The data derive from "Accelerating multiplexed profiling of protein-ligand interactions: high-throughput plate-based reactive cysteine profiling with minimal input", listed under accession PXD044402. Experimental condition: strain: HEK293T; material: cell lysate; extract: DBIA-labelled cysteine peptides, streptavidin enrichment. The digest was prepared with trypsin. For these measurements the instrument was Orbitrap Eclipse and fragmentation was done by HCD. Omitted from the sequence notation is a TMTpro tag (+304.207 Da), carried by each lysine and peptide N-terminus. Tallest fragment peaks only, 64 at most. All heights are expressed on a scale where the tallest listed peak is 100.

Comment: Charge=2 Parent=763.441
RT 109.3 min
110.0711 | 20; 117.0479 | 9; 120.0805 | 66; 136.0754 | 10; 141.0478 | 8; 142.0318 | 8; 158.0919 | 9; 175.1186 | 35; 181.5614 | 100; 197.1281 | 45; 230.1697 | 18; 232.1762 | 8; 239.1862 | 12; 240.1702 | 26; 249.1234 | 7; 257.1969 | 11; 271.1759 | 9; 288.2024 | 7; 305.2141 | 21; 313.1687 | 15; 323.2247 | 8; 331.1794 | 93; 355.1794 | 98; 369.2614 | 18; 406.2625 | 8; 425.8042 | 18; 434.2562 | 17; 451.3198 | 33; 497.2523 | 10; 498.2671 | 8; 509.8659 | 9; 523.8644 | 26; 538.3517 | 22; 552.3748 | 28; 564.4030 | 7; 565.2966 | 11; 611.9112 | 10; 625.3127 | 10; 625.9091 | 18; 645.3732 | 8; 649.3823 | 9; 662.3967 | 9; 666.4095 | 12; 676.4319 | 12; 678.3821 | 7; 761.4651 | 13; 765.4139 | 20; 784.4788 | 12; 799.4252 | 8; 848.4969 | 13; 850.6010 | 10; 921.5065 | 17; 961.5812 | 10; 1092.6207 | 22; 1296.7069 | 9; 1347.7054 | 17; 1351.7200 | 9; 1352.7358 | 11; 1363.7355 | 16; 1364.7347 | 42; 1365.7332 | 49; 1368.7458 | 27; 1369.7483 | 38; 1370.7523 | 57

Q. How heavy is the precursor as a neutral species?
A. Result 1524.867 Da; calc: (m/z − 1.00728) × 2.

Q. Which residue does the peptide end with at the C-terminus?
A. Residue: arginine (R).

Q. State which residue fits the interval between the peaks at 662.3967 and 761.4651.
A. It works out to 99.0684, which fits valine (V) (residue mass 99.0684).

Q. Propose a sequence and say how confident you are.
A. {"EMLSVGLGFLR": "99%"}

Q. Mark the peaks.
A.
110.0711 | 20 unassigned; 117.0479 | 9 unassigned; 120.0805 | 66 immonium F; 136.0754 | 10 unassigned; 141.0478 | 8 unassigned; 142.0318 | 8 unassigned; 158.0919 | 9 y(1)-NH3; 175.1186 | 35 y(1); 181.5614 | 100 unassigned; 197.1281 | 45 unassigned; 230.1697 | 18 unassigned; 232.1762 | 8 unassigned; 239.1862 | 12 unassigned; 240.1702 | 26 unassigned; 249.1234 | 7 unassigned; 257.1969 | 11 unassigned; 271.1759 | 9 y(2)-NH3; 288.2024 | 7 y(2); 305.2141 | 21 intact tag; 313.1687 | 15 unassigned; 323.2247 | 8 unassigned; 331.1794 | 93 unassigned; 355.1794 | 98 unassigned; 369.2614 | 18 unassigned; 406.2625 | 8 a(1); 425.8042 | 18 unassigned; 434.2562 | 17 b(1); 451.3198 | 33 unassigned; 497.2523 | 10 unassigned; 498.2671 | 8 unassigned; 509.8659 | 9 unassigned; 523.8644 | 26 unassigned; 538.3517 | 22 unassigned; 552.3748 | 28 unassigned; 564.4030 | 7 unassigned; 565.2966 | 11 b(2); 611.9112 | 10 unassigned; 625.3127 | 10 unassigned; 625.9091 | 18 unassigned; 645.3732 | 8 y(6)-NH3; 649.3823 | 9 unassigned; 662.3967 | 9 y(6); 666.4095 | 12 unassigned; 676.4319 | 12 unassigned; 678.3821 | 7 b(3); 761.4651 | 13 y(7); 765.4139 | 20 b(4); 784.4788 | 12 unassigned; 799.4252 | 8 unassigned; 848.4969 | 13 y(8); 850.6010 | 10 unassigned; 921.5065 | 17 b(6); 961.5812 | 10 y(9); 1092.6207 | 22 y(10); 1296.7069 | 9 unassigned; 1347.7054 | 17 unassigned; 1351.7200 | 9 unassigned; 1352.7358 | 11 unassigned; 1363.7355 | 16 unassigned; 1364.7347 | 42 unassigned; 1365.7332 | 49 unassigned; 1368.7458 | 27 unassigned; 1369.7483 | 38 unassigned; 1370.7523 | 57 unassigned

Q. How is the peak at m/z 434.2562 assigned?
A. The ion at m/z 434.2562 is b(1), corresponding to the first residue (E), charge 1+.